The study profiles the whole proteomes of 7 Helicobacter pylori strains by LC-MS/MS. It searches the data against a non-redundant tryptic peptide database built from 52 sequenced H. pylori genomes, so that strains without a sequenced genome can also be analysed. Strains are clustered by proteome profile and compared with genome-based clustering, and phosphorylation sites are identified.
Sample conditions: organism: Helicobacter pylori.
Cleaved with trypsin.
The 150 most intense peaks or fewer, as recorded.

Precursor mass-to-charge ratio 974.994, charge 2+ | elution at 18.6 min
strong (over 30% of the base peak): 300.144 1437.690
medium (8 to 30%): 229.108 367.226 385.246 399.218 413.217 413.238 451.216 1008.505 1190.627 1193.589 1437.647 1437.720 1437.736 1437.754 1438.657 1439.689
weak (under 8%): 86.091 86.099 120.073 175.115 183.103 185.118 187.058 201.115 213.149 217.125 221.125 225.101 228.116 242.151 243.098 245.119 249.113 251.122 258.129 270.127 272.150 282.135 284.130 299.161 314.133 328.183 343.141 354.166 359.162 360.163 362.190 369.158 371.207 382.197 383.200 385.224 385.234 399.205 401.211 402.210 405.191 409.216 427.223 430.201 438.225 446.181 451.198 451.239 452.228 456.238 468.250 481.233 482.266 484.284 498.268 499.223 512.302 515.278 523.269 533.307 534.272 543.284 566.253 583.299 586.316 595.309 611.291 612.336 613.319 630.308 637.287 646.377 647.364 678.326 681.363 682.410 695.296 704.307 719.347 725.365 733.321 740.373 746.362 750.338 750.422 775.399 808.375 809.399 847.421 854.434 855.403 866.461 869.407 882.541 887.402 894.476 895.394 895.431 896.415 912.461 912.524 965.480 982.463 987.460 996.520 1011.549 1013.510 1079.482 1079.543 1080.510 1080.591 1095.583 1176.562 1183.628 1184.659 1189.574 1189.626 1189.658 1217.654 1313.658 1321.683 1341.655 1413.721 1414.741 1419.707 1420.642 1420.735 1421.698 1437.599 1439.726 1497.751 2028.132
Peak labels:
- y_12, 1437.690
- y_8, 1008.505
- b_4, 413.238
- y_10, 1193.589
- a_4, 385.246
- y_4, 566.253
- y_9, 1079.543
- y_7, 895.431
- y_3, 451.239
- y_6, 808.375
- b_5, 512.302
- y_12-H2O, 1419.707
- y_12-NH3, 1420.642
- y_12^2+, 719.347
- y_10-NH3, 1176.562
- y_5, 695.296
Top hit: IDAIVPFNALSLEDFER [98%]
Intensity explained: 23%
Bonds covered: 10 of 16
Measured neutral mass: 1947.973 Da
Residues the ladder does not order: I1-I4, P6-F7, F15-R17